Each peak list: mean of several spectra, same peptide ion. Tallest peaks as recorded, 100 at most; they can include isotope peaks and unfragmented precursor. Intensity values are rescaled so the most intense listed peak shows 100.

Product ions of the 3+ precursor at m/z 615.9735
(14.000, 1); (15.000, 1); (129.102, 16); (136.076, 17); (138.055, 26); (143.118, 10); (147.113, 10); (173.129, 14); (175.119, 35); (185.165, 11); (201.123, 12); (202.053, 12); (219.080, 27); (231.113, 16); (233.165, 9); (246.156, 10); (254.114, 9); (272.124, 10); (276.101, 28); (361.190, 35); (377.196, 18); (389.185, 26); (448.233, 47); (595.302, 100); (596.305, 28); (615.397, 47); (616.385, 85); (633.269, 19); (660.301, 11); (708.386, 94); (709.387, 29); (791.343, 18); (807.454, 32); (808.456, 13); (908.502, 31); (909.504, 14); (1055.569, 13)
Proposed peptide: AM[+15.9949]GIPSSMFTVIFAMAR (prob. 99%)
Modified residues: oxidation on M2; Theoretical neutral mass: 1844.8987 Da; Explained intensity: 70%; Bonds covered: 13 of 16; From protein: Citrate synthase (gltA, P0ABH7); Location: 372-388
Assigned peaks: 173.129: int TV-28; 175.119: y1; 201.123: int TV; 219.080: b2; 246.156: y2; 254.114: int PSS-18; 272.124: int PSS; 276.101: b3; 361.190: a4; 377.196: y3; 389.185: b4; 448.233: y4; 595.302: y5; 596.305: b7-64; 660.301: b7; 708.386: y6; 709.387: y6 isotope; 791.343: b8; 807.454: y7; 808.456: y7 isotope; 908.502: y8; 909.504: y8 isotope; 1055.569: y9

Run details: In terms of species, the sample is from Escherichia coli. MS/MS fragmentation: HCD.